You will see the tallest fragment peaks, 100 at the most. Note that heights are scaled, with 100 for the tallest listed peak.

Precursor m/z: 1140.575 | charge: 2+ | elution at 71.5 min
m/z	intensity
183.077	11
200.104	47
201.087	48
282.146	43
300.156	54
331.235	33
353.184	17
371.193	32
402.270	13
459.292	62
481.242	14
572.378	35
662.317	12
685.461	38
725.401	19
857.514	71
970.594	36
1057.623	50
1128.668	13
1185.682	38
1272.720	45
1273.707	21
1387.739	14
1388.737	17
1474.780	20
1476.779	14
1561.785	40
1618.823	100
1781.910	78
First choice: EAVAQYGSSDSGASLGDILGAALK
Match confidence: 99%
Could also be: none in contention
Mods: none
Chemical formula: C97H158N26O37
Intensity explained: 95%
From protein: 30S ribosomal protein S1 (rpsA, Q57FY6)
Taxon: Brucella abortus
Precursor neutral mass: 2279.135 Da
Ions assigned: 331.235 y3, 402.270 y4, 459.292 y5, 572.378 y6, 685.461 y7, 857.514 y9, 970.594 y10, 1057.623 y11, 1128.668 y12, 1185.682 y13, 1272.720 y14, 1387.739 y15, 1474.780 y16, 1561.785 y17, 1618.823 y18, 1781.910 y19, 201.087 b2, 300.156 b3, 371.193 b4, 662.317 b6, 183.077 b2-H2O, 282.146 b3-H2O, 353.184 b4-H2O, 481.242 b5-H2O, 200.104 AQ internal, 1388.737 y15 isotope

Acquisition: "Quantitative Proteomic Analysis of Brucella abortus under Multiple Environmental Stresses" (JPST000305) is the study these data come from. Source organism: Brucella abortus. The digest was prepared with trypsin. Instrument for these spectra: Q Exactive.